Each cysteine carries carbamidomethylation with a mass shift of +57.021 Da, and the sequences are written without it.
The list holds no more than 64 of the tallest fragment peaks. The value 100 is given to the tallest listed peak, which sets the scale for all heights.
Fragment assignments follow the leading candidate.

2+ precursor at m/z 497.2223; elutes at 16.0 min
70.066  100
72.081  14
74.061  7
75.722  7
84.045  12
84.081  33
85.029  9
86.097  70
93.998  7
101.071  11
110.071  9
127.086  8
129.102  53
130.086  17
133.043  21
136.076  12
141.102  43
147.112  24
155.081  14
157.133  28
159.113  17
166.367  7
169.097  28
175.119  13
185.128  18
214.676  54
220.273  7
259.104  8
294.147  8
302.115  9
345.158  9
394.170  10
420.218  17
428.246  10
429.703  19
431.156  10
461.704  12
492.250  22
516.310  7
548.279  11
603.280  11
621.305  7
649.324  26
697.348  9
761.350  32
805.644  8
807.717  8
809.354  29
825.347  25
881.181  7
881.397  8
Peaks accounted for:
  147.112 y1
  294.147 y2
  492.250 y4
  825.347 y7
  461.704 y8++
  169.097 b2
  129.102 y1-H2O
  130.086 y1-NH3
  428.246 y4-CH4SO
  603.280 y5-H2O
  761.350 y7-CH4SO
  429.703 y8-CH4SO++
  141.102 a2
  302.115 int. PGM(+15.99)
  431.156 int. PGM(+15.99)E
  70.066 immonium P
  74.061 immonium T
  84.045 immonium E-H2O
  84.081 immonium K-NH3
Assignment: APGM(+15.99)EPTM(+15.99)K
Chance of being right: 99%
Monoisotopic mass: 992.4307 Da; Precursor error: -0.7 ppm; Explained intensity: 49%; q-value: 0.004; Taxon: Homo sapiens

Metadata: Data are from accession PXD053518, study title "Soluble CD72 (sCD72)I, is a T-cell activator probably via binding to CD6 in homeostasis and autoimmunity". The sample was prepared from Homo sapiens. Recorded for this sample: material: activated CD4+ T cells; clinical group: healthy; extract: anti-V5 immunoprecipitation, in-gel tryptic digest. The protease here was trypsin. The fragmentation method was HCD, and the measurements were made on Q Exactive HF.